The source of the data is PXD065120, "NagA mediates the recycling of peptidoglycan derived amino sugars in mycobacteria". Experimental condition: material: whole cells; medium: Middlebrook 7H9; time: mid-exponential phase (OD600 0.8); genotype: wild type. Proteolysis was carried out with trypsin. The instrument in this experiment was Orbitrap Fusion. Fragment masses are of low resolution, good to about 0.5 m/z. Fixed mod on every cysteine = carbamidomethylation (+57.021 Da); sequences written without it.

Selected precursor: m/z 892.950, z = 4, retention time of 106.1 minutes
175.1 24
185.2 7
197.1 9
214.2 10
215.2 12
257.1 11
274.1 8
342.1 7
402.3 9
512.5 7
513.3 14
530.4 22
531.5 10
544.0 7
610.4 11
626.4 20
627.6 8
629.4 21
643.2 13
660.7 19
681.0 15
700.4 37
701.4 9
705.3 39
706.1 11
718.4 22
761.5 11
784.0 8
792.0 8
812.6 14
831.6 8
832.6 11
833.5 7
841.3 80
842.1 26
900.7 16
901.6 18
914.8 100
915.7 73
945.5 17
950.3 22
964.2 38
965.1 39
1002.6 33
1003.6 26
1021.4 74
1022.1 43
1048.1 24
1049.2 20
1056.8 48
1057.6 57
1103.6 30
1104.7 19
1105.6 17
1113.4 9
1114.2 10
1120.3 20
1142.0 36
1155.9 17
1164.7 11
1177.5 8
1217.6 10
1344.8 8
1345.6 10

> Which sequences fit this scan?
RGAEVLWEQLHDMDFVNALGALTGNMAVQQVR
Match probability: 99%

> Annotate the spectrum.
175.1: y1
274.1: y2
402.3: y3
530.4: y4
629.4: y5
700.4: y6
831.6: y7
945.5: y8
1002.6: y9
1103.6: y10
1344.8: y13
214.2: b2
513.3: b5
626.4: b6
660.7: b11(2+)
718.4: b12(2+)
841.3: b14(2+)
914.8: b15(2+)
964.2: b16(2+)
643.2: b16(3+)
1021.4: b17(2+)
1056.8: b18(2+)
1142.0: b20(2+)
761.5: b20(3+)
1177.5: b21(2+)
197.1: b2-17
1164.7: b10-18
531.5: y4+i
627.6: b6+i
701.4: y6+i
1003.6: y9+i
1104.7: y10+i

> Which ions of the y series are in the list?
y1, y2, y3, y4, y5, y6, y7, y8, y9, y10 and y13.

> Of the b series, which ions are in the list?
b2, b5, b6, b11, b12, b14, b15, b16, b17, b18, b20 and b21.

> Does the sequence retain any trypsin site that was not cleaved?
Cleavage was missed after R1, for a total of 1.

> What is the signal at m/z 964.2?
The peak at m/z 964.2 belongs to b16(2+), i.e. the first 16 residues (RGAEVLWEQLHDMDFV), charge 2+.